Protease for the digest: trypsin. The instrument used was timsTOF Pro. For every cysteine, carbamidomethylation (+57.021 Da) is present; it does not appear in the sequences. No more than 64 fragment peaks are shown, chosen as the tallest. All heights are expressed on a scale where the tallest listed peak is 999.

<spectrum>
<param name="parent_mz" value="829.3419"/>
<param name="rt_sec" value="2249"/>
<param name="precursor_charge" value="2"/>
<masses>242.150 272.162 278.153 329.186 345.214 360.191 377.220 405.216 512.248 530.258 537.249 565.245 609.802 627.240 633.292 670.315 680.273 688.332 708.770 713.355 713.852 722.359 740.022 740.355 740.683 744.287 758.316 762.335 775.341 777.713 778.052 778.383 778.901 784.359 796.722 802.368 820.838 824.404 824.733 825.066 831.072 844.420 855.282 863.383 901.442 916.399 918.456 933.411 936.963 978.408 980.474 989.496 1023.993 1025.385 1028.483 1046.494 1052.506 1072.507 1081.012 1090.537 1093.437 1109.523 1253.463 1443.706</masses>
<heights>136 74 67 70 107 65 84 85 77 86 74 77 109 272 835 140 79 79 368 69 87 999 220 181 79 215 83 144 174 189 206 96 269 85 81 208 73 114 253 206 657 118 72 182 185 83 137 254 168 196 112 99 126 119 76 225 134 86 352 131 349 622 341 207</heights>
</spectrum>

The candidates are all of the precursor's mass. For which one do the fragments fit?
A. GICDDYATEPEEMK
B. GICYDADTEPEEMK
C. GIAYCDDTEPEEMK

C

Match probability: 0.99
Peak annotations:
b3	242.150
y2	278.153
a4	377.220
b4	405.216
a5	537.249
b5	565.245
y10++	627.240
y5	633.292
b6	680.273
y11++	708.770
y12++	744.287
y6	762.335
y7	863.383
y8	978.408
b9	1025.385
y9	1093.437
y10	1253.463